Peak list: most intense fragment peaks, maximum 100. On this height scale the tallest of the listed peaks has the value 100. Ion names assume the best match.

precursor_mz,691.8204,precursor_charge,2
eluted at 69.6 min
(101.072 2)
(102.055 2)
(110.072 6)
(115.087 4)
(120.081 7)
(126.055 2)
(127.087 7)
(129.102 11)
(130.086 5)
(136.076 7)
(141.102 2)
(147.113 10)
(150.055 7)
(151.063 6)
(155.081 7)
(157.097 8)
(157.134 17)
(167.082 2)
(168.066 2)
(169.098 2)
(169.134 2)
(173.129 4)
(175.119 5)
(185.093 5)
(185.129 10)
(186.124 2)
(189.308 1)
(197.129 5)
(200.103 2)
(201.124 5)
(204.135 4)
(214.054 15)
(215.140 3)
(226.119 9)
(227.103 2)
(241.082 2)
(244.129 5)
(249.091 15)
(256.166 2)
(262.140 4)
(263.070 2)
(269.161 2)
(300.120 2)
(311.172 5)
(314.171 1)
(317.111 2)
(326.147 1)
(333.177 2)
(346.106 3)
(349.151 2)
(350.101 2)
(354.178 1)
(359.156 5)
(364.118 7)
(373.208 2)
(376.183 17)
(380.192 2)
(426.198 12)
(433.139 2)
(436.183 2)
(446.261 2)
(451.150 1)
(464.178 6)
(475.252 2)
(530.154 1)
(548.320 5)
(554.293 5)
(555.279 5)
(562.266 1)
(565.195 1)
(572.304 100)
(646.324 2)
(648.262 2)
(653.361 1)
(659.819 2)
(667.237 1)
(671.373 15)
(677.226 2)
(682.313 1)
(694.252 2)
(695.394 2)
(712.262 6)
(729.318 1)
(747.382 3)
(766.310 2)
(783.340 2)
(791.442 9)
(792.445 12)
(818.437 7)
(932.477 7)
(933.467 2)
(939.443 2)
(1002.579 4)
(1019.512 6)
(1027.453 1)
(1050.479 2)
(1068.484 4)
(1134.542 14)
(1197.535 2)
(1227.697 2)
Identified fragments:
y1 +K: 147.11
y2 +D: 262.14
y3 +N: 376.18
y4 +V: 475.25
y5 +P: 572.30
y6 +V: 671.37
y7 +F: 818.44
y8 +N: 932.48
y9 +S: 1019.51
y10 +D: 1134.54
b2 +TM(+15.99): 249.09
b3 +D: 364.12
b4 +S: 451.15
b5 +N: 565.20
b6 +F: 712.26
y1-18: 129.10
y1-17: 130.09
y2-18: 244.13
y3-17: 359.16
y5-18: 554.29
y5-17: 555.28
y6-18: 653.36
b2-64: 185.09
b3-64: 300.12
b3-18: 346.11
b4-18: 433.14
b6-64: 648.26
b6-18: 694.25
precursor-64^2: 659.82
VP-28 internal: 169.13
VP internal: 197.13
M(+15.99)D internal: 263.07
PVN internal: 311.17
DSN internal: 317.11
SNF internal: 349.15
M(+15.99)DS internal: 350.10
PVND internal: 426.20
DSNF internal: 464.18
imm F: 120.08
Candidate: TM(+15.99)DSNFVPVNDK (99%)
Mods: oxidation on M2
Formula: C58H91N15O22S
Calculated monoisotopic mass: 1381.6184 Da
Precursor mass error: +5.7 ppm
Share of listed intensity explained: 58%
Cleavages seen: 10 of 11
Observed mass: 1381.626 Da

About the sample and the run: The sample analysed here came from Homo sapiens. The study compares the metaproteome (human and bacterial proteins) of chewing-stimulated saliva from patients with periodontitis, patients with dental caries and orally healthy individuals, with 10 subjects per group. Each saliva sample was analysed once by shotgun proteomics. Conditions of this sample: material: stimulated saliva; extract: LysC and trypsin digest; method: nano-LC C18 reversed phase, Q Exactive HF, top12 DDA HCD. Fragmentation was done with HCD.